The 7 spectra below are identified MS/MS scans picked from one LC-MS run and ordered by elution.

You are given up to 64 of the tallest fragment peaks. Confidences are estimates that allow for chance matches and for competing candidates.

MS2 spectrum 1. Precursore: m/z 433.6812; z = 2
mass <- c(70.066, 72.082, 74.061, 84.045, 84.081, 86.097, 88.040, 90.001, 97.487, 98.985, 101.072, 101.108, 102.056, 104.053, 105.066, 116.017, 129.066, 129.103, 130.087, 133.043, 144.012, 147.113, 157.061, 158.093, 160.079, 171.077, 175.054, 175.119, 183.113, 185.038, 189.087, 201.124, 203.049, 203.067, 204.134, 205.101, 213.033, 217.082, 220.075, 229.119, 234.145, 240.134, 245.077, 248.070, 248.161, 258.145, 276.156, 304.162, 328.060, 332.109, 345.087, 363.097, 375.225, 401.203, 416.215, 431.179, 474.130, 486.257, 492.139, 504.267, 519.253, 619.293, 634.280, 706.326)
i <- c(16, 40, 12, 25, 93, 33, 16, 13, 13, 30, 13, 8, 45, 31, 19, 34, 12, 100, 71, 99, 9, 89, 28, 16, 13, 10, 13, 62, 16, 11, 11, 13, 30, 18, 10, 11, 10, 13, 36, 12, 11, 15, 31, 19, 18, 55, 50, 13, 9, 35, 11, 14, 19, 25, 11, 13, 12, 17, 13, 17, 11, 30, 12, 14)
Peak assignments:
147.113  y1 +K
276.156  y2 +E
375.225  y3 +V
504.267  y4 +E
619.293  y5 +D
706.326  y6 +S
248.070  b2 +C[+57.0215]S
363.097  b3 +D
492.139  b4 +E
129.103  y1-H2O
130.087  y1-NH3
258.145  y2-H2O
486.257  y4-H2O
345.087  b3-H2O
474.130  b4-H2O
133.043  a1
220.075  a2
332.109  internal SDE
431.179  internal SDEV
72.082  Imm-V
84.045  Imm-E-H2O
84.081  Imm-K-NH3
88.040  Imm-D
101.108  Imm-K
102.056  Imm-E
Proposed peptide: C[+57.0215]SDEVEK, 99%
Chemical formula: C33H55N9O16S | Monoisotopic mass: 865.3487 Da | Residues the ladder does not order: none

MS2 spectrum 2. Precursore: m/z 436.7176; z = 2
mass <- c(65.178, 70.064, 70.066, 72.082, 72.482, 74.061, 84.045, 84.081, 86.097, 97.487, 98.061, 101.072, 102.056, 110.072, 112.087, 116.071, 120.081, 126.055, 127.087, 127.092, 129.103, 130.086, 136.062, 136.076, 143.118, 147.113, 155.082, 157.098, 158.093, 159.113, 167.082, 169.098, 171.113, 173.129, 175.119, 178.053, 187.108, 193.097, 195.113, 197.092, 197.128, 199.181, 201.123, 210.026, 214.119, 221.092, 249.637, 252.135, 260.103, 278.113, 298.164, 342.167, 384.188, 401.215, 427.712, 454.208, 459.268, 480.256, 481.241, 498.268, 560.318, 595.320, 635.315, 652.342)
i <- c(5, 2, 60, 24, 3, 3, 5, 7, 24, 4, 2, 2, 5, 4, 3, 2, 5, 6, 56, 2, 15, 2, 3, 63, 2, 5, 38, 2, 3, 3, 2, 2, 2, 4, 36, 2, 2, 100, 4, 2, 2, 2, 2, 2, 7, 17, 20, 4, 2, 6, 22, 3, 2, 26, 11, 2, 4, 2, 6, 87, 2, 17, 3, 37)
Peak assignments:
175.119  y1 +R
401.215  y3 +PE
498.268  y4 +P
249.637  y4++
595.320  y5 +P
298.164  y5++
652.342  y6 +G
221.092  b2 +GY
278.113  b3 +G
158.093  y1-NH3
384.188  y3-NH3
480.256  y4-H2O
481.241  y4-NH3
635.315  y6-NH3
260.103  b3-H2O
454.208  b5-H2O
193.097  a2
427.712  p-H2O++
127.087  internal GP-CO
155.082  internal GP
195.113  internal PP
252.135  internal GPP
70.066  Imm-P
84.045  Imm-E-H2O
102.056  Imm-E
112.087  Imm-R-NH3
136.076  Imm-Y
Proposed peptide: GYGPPPER, 98%
Chemical formula: C39H57N11O12 | Monoisotopic mass: 871.4188 Da | Residues the ladder does not order: G1-Y2, P6-E7

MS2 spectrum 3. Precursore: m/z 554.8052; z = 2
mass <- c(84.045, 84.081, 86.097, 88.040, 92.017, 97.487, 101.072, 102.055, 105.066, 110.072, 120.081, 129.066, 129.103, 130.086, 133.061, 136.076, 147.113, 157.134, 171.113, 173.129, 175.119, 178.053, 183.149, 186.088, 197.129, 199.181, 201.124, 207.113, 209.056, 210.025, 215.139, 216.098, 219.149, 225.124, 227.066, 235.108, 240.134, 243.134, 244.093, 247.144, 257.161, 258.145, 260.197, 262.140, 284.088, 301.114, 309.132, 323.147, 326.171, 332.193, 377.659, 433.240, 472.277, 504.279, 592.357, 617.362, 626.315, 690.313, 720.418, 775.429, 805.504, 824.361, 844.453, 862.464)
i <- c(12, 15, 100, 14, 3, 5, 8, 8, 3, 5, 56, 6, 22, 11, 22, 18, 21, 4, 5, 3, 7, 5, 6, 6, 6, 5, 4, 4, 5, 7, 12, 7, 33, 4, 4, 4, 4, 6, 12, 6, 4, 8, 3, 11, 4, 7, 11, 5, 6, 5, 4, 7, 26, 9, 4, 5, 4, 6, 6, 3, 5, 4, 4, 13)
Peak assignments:
147.113  y1 +K
332.193  y3 +GQ
433.240  y4 +T
504.279  y5 +A
617.362  y6 +I
775.429  y8 +GT
862.464  y9 +S
247.144  b2 +VF
129.103  y1-H2O
130.086  y1-NH3
257.161  y2-H2O
258.145  y2-NH3
844.453  y9-H2O
219.149  a2
186.088  internal GQ
197.129  internal TI-H2O
207.113  internal FS-CO
215.139  internal TI
235.108  internal FS
84.045  Imm-Q-NH3
84.081  Imm-K-NH3
86.097  Imm-L/I
101.072  Imm-Q
120.081  Imm-F
Proposed peptide: VFSGTIATGQK, 99%
Chemical formula: C49H81N13O16 | Monoisotopic mass: 1107.5924 Da | Residues the ladder does not order: V1-F2, G4-T5, G9-Q10

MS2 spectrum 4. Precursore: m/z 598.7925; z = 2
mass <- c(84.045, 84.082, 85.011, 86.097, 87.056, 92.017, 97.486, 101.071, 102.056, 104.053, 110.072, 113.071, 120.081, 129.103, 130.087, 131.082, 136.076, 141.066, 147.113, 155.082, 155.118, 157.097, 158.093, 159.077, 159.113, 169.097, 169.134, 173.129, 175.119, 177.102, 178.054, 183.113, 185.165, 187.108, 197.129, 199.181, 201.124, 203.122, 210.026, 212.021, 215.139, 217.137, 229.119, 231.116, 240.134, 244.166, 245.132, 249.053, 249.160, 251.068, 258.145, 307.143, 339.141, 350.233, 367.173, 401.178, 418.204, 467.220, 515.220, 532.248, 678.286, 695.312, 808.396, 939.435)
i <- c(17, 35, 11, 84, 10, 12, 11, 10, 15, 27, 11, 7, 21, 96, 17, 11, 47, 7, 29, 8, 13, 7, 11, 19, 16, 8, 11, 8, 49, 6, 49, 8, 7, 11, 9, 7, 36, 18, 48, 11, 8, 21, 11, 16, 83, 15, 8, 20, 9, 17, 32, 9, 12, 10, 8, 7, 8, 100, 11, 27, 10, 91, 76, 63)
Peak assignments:
175.119  y1 +R
418.204  y3 +NE
532.248  y4 +N
695.312  y5 +Y
808.396  y6 +L
939.435  y7 +M
159.077  b2 +AS
258.145  b3 +V
158.093  y1-NH3
401.178  y3-NH3
515.220  y4-NH3
678.286  y5-NH3
141.066  b2-H2O
240.134  b3-H2O
131.082  a2
159.113  internal SV-CO
169.097  internal SV-H2O
187.108  internal SV
203.122  internal VM-CO
217.137  internal ML-CO
231.116  internal VM
245.132  internal ML
84.045  Imm-E-H2O
86.097  Imm-L/I
87.056  Imm-N
102.056  Imm-E
104.053  Imm-M
136.076  Imm-Y
Proposed peptide: ASVMLYNNER, 99%
Chemical formula: C50H81N15O17S | Monoisotopic mass: 1195.5656 Da | Residues the ladder does not order: A1-S2, N8-E9

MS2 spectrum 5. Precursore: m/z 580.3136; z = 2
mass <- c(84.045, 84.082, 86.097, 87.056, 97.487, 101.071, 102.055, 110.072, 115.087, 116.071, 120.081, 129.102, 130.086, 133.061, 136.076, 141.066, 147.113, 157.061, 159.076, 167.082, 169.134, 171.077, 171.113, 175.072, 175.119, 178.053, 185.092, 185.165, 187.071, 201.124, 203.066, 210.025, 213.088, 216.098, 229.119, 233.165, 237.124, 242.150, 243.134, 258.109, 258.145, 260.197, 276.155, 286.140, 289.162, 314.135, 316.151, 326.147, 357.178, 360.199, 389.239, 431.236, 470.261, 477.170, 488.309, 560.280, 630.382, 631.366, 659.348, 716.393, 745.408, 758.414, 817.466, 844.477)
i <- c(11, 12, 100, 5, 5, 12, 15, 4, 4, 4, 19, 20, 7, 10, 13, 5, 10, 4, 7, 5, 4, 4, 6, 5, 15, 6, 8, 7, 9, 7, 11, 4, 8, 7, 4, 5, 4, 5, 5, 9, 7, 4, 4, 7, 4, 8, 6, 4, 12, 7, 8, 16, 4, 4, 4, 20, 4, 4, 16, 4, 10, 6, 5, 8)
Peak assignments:
147.113  y1 +K
276.155  y2 +E
389.239  y3 +L
488.309  y4 +V
630.382  y6 +AA
745.408  y7 +D
844.477  y8 +V
203.066  b2 +SD
316.151  b3 +I
129.102  y1-H2O
130.086  y1-NH3
258.145  y2-H2O
175.072  a2
242.150  internal AAV
258.109  internal DAA
286.140  internal VDA
357.178  internal VDAA
84.045  Imm-E-H2O
84.082  Imm-K-NH3
86.097  Imm-L/I
102.055  Imm-E
Proposed peptide: SDIVDAAVLEK, 99%
Chemical formula: C50H86N12O19 | Monoisotopic mass: 1158.6132 Da | Residues the ladder does not order: S1-D2

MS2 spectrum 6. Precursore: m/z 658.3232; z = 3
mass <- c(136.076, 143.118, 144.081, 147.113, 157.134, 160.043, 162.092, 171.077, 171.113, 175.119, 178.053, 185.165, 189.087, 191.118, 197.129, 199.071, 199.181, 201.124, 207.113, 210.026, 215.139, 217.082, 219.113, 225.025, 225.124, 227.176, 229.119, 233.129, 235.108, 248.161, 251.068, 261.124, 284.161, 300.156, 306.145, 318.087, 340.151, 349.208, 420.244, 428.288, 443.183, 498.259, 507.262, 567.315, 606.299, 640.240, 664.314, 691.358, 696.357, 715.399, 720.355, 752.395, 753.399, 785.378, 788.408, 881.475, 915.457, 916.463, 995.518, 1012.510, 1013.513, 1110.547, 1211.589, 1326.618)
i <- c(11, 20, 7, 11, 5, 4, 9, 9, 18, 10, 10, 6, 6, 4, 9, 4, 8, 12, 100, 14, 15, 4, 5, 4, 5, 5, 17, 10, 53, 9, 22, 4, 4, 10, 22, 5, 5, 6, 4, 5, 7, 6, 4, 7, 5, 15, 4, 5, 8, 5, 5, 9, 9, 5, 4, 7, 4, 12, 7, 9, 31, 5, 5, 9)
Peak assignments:
147.113  y1 +K
248.161  y2 +T
349.208  y3 +T
420.244  y4 +A
567.315  y5 +F
284.161  y5++
696.357  y6 +E
881.475  y8 +GK
995.518  y9 +N
498.259  y9++
1110.547  y10 +D
1211.589  y11 +T
606.299  y11++
1326.618  y12 +D
720.355  y13++ +I
235.108  b2 +SF
306.145  b3 +A
207.113  a2
143.118  internal AV-CO
171.113  internal AV
189.087  internal DT-CO
191.118  internal FA-CO
199.071  internal DT-H2O
201.124  internal VE-CO
217.082  internal DT
219.113  internal FA
229.119  internal VE
300.156  internal AVE
Proposed peptide: SFAVEIDTDNGKEFATTK, 99%
Chemical formula: C86H133N21O32 | Monoisotopic mass: 1971.9426 Da | Residues the ladder does not order: S1-F2, V4-E5, G11-K12

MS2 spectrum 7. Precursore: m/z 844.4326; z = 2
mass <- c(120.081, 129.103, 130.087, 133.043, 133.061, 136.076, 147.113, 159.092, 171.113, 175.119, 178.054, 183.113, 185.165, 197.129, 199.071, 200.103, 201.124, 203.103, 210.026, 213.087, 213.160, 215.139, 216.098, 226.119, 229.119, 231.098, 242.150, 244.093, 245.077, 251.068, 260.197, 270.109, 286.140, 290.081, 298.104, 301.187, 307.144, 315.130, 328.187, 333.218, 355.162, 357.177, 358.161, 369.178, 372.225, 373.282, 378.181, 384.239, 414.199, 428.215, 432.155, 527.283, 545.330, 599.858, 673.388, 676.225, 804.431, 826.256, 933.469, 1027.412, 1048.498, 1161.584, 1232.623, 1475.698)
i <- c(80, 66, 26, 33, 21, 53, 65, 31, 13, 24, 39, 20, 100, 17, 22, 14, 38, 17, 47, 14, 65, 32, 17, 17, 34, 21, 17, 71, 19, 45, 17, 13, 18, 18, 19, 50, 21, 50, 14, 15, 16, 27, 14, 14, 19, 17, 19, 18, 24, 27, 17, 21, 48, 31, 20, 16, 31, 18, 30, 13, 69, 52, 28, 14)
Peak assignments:
147.113  y1 +K
260.197  y2 +I
373.282  y3 +L
545.330  y5 +GD
673.388  y6 +Q
804.431  y7 +M
933.469  y8 +E
1048.498  y9 +D
1161.584  y10 +L
1232.623  y11 +A
1475.698  y13 +DQ
213.160  b2 +VL
328.187  b3 +D
527.283  b5 +QA
129.103  y1-H2O
130.087  y1-NH3
185.165  a2
286.140  internal GDL
315.130  internal DQA
357.177  internal LDQ
358.161  internal LDE
414.199  internal QGDL
428.215  internal LDQA
432.155  internal MQGD
Proposed peptide: VLDQALDEMQGDLIK, 99%
Chemical formula: C72H122N18O26S | Monoisotopic mass: 1686.8498 Da | Residues the ladder does not order: V1-L2, G11-D12

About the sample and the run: The sample: organism: Montipora capitata; material: coral tissue and skeletal matrix. Digest: trypsin. Spectra were acquired by HCD fragmentation; the instrument was Q Exactive.